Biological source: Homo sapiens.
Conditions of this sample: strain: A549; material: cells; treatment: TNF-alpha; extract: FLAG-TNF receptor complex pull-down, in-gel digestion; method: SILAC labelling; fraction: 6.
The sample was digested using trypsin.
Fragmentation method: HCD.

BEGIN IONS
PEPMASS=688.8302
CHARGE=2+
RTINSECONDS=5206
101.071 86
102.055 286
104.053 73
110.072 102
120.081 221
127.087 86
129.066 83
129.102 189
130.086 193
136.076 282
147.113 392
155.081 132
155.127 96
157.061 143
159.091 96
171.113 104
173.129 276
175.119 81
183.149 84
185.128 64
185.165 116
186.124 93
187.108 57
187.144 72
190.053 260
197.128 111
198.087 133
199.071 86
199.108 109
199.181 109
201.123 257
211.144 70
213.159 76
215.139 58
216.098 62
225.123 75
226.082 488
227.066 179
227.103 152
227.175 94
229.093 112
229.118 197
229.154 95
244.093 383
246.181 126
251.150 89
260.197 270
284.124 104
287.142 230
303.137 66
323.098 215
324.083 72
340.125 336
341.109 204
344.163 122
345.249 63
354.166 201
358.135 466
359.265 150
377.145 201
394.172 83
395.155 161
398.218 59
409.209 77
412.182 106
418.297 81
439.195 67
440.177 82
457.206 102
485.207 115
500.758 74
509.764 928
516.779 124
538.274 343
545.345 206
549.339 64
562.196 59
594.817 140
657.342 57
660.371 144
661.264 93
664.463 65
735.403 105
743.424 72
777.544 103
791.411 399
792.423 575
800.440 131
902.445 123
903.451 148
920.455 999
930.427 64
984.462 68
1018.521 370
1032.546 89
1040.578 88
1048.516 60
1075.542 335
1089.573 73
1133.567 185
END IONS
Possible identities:
1. (ac)-SNNVEMDWVLK, 99%
Modified residues: acetylation on the N-terminus
Calculated monoisotopic mass: 1375.6442 Da
Precursor mass error: +1.2 ppm
Share of listed intensity explained: 37%
Source protein: Heterogeneous nuclear ribonucleoprotein H (HNRNPH1, P31943)
Species: Homo sapiens
Precursor neutral mass: 1375.646 Da
Labelled peaks: 102.055 -> a1, 104.053 -> imm M, 129.102 -> y1-H2O, 130.086 -> y1-NH3, 147.113 -> y1, 159.091 -> imm W, 216.098 -> a2, 226.082 -> b2-H2O, 227.066 -> b2-NH3, 244.093 -> b2, 260.197 -> y2, 340.125 -> b3-H2O, 341.109 -> b3-NH3, 358.135 -> b3, 359.265 -> y3, 439.195 -> b4-H2O, 440.177 -> b4-NH3, 457.206 -> b4, 545.345 -> y4, 562.196 -> internal-EMDW, 660.371 -> y5, 791.411 -> y6, 902.445 -> y7-H2O, 920.455 -> y7, 1133.567 -> y9